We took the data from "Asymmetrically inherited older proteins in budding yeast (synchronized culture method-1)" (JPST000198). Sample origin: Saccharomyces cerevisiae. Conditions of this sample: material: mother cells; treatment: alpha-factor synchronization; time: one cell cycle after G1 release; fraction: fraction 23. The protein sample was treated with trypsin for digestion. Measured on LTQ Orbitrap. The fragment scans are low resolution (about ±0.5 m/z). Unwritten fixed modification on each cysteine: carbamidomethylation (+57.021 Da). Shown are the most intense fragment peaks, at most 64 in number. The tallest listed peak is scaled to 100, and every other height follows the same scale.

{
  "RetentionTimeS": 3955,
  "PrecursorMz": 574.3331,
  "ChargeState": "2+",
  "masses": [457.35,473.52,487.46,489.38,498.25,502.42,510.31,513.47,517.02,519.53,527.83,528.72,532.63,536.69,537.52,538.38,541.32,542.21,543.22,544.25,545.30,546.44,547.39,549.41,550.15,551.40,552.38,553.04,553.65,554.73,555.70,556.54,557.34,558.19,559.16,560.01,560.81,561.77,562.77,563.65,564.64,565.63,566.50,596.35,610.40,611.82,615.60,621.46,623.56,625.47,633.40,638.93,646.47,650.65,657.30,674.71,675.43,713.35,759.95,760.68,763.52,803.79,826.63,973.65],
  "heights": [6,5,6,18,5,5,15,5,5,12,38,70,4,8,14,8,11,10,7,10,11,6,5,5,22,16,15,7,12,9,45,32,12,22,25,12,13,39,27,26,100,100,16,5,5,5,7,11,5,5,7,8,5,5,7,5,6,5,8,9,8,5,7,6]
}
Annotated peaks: 498.25 -> b4; 565.63 -> p-H2O++; 633.40 -> y5-NH3; 713.35 -> b6; 763.52 -> y6; 826.63 -> b7
Peptide call: RVEISQLFR
Confidence: 0.90
PTMs: none | Chemical formula: C51H86N16O14 | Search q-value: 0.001 | Protein's organism: Saccharomyces cerevisiae